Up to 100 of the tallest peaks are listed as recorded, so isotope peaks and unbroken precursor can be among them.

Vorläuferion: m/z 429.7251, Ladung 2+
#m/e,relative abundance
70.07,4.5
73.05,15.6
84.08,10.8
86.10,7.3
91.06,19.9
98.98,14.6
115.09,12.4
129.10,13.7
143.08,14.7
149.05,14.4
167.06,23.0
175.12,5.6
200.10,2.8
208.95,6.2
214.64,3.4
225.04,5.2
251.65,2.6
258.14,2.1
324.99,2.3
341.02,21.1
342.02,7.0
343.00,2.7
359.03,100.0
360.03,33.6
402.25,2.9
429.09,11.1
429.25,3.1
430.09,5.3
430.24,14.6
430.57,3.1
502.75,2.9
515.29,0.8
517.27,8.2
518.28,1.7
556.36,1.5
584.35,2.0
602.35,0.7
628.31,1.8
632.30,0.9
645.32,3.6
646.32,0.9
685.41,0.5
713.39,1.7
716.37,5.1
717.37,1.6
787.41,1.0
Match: AAAQDQVR (prob. 0.99)
PTMs: none; Monoisotopic mass: 857.4355 Da; Error: +0.1 ppm; Intensity explained: 13%; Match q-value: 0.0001; Source protein: Nitric oxide synthase-interacting protein (Nosip, Q9D6T0); Position in protein: 105-112; Observed mass: 857.436 Da; Residues the ladder does not order: A3-Q4, Q6-V7
Assignments: y1 at 175.12 | y3 at 402.25 | y4 at 517.27 | y6 at 716.37 | y7 at 787.41 | b2 at 143.08 | y5-NH3 at 628.31 | a2 at 115.09 | y4 M+1 at 518.28 | y6 M+1 at 717.37

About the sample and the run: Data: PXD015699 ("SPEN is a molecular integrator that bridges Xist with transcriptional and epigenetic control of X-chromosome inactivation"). The biological material was derived from Mus musculus. Sample details: material: nuclear extract; extract: GFP-trap immunoprecipitate. The protein sample was treated with trypsin for digestion. For these measurements the instrument was Q Exactive HF-X and fragmentation was done by HCD.